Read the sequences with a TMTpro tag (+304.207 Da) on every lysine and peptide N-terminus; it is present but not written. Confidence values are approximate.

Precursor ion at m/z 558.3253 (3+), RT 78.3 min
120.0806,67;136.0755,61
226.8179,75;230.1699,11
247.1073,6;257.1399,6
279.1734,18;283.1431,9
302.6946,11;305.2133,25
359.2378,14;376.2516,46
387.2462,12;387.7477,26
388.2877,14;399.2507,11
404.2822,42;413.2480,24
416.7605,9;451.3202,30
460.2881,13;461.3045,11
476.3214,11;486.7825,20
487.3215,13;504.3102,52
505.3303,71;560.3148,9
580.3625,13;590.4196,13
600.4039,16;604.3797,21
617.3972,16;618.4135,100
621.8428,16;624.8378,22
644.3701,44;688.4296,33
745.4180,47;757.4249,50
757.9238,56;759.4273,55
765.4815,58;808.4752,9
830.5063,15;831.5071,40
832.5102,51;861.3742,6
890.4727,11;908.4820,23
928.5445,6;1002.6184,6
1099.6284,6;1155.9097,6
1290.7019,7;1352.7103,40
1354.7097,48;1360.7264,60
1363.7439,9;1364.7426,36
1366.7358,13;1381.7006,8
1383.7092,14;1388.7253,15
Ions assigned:
120.0806 → imm(F)
136.0755 → imm(Y)
279.1734 → y5^2
305.2133 → whole tag
359.2378 → y3
404.2822 → b1
460.2881 → y4
487.3215 → b2-18
505.3303 → b2
590.4196 → a3
600.4039 → b3-18
618.4135 → b3
644.3701 → y6
745.4180 → y7
765.4815 → b4
890.4727 → y8-18
908.4820 → y8
928.5445 → b5
Plausible peptides:
- VTIFYTSPTAIR, probability 0.99
Mods: only the fixed ones | Formula: C72[13C]7H126N16[15N]2O21 | Monoisotopic mass: 1671.9520 Da | Precursor mass error: +1.2 ppm | Matched intensity: 38% | Protein: Acetyl-coenzyme A synthetase (acsA, Q6MNF1) | Protein positions: 348-359 | Organism: Bdellovibrio bacteriovorus | Neutral mass: 1671.954 Da | Order not shown by the fragments: A10-R12

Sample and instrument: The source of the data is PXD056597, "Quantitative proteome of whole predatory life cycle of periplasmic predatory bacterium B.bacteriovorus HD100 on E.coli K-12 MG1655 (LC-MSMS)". Derived from Bdellovibrio bacteriovorus HD100. Enzyme used for proteolysis: trypsin. Analysis was carried out on Orbitrap Fusion Lumos.